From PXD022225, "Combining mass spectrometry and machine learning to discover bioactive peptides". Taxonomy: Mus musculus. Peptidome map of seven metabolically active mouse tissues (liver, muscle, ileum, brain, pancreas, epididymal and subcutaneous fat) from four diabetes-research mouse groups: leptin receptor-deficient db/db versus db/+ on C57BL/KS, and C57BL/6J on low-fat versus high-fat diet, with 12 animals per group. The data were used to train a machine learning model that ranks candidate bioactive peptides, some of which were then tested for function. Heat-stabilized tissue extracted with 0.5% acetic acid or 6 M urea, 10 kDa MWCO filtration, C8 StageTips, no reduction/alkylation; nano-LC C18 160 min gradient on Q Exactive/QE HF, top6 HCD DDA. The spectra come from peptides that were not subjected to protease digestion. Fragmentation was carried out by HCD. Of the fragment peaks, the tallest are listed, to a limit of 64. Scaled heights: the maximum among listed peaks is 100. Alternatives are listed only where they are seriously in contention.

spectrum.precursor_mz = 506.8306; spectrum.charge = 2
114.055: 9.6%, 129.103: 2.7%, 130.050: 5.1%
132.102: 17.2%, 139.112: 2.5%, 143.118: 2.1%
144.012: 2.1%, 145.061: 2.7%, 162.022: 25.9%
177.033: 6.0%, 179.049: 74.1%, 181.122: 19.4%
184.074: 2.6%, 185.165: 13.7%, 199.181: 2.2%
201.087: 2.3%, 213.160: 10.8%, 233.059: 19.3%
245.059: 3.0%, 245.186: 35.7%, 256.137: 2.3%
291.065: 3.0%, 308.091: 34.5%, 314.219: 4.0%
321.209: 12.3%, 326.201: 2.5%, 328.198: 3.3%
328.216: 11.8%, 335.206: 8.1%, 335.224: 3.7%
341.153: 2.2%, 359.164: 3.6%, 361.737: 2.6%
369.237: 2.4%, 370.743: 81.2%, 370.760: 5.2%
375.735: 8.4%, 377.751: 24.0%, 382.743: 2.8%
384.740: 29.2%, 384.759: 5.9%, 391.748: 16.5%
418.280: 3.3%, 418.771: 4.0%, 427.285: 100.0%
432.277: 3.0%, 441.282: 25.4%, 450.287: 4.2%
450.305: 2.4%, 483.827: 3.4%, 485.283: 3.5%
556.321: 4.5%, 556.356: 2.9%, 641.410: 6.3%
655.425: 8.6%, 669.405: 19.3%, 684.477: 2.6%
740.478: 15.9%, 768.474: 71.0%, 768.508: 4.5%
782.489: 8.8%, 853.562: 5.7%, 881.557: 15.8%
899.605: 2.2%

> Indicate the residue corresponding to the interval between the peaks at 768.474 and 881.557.
That is a gap of 113.083, so it matches leucine or isoleucine (L/I) (residue mass 113.084).

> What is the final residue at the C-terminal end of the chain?
L/I = leucine or isoleucine.

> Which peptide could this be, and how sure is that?
[+42.0106]-ASKRALVIL
Certainty: 99%

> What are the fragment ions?
y1: 132.102
y2: 245.186
y6: 684.477
y8: 899.605
y8^2: 450.305
b1: 114.055
b2: 201.087
b4: 485.283
b5: 556.321
b6: 669.405
b6^2: 335.206
b7: 768.474
b7^2: 384.740
b8: 881.557
b8^2: 441.282
b6-H2O^2: 326.201
b7-H2O^2: 375.735
b8-H2O^2: 432.277
a6: 641.410
a7: 740.478
a8: 853.562

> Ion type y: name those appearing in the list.
y1, y2, y6 and y8.